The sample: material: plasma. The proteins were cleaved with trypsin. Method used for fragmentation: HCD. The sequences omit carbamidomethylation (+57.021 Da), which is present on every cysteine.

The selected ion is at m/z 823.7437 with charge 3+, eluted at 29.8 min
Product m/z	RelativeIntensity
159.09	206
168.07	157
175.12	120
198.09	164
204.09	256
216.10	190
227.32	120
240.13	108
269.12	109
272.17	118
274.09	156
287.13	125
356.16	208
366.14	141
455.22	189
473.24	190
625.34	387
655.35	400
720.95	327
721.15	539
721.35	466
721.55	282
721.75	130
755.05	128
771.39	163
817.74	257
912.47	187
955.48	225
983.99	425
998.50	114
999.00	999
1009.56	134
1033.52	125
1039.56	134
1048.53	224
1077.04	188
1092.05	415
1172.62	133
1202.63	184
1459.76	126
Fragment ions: imm(W) (159.09), y1 (175.12), int. SQ-H2O (198.09), int. SQ (216.10), b3-H2O (269.12), y2 (272.17), b3 (287.13), b4-H2O (356.16), b5-H2O (455.22), b5 (473.24), y6 (625.34), precursor-H2O+++ (817.74), y16++ (955.48), y17++ (999.00), y9 (1009.56), y18++ (1048.53), y19++ (1092.05), y10 (1172.62)
Plausible peptides:
#1 ASQSVSSSYLTWYQQKPGQAPR (0.90)
Elemental formula: C109H165N31O35
Calculated mass: 2468.2084 Da
Precursor error: +0.3 ppm
Intensity explained: 47%
Neutral mass: 2468.209 Da